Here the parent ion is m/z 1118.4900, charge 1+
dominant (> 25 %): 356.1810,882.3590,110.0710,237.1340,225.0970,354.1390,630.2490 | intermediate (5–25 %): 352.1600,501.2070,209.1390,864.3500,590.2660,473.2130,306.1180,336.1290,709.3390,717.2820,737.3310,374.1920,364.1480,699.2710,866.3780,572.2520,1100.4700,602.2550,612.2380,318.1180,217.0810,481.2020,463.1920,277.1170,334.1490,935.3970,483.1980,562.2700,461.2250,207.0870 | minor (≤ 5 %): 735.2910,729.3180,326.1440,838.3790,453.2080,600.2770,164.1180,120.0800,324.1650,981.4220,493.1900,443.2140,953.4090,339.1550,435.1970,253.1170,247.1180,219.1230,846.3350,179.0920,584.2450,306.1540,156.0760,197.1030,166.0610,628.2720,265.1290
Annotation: 110.0710 immonium H; 120.0800 immonium F; 209.1390 a2; 237.1340 b2; 253.1170 y2; 306.1540 int. VHS-H2O; 324.1650 int. VHS; 336.1290 int. HSE-H2O; 354.1390 int. HSE; 364.1480 y3-H2O; 374.1920 b3; 443.2140 b4-H2O; 453.2080 int. VHSE; 461.2250 b4; 493.1900 int. SEFE; 501.2070 int. HSEF; 562.2700 a5; 572.2520 b5-H2O; 590.2660 b5; 709.3390 a6; 737.3310 b6; 838.3790 a7; 864.3500 y7-H2O; 866.3780 b7; 882.3590 y7; 935.3970 b8-H2O; 953.4090 b8; 981.4220 y8; 1100.4700 p-H2O
Peptide: HVHSEFESF - firm, 99%
Modified residues: none
Molecular formula: C51H67N13O16
Theoretical neutral mass: 1117.4829 Da
Precursor mass error: -0.1 ppm
Matched intensity: 50%
Source protein: Transcription factor PU.1 (SPI1, P17947)
Location: 57-65
Precursor neutral mass: 1117.483 Da
Order not shown by the fragments: none

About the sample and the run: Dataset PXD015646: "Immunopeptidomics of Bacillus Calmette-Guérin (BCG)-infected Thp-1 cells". The sample: organism: Homo sapiens infected with Mycobacterium bovis BCG; strain: THP-1; material: macrophage-like cells (PMA-differentiated); treatment: infection with BCG-GFP; extract: HLA class I-bound peptides (W6/32 immunoprecipitation); fraction: pooled odd HPLC fractions. The workflow contained no protease digestion step. Spectrometer: Orbitrap Fusion Lumos.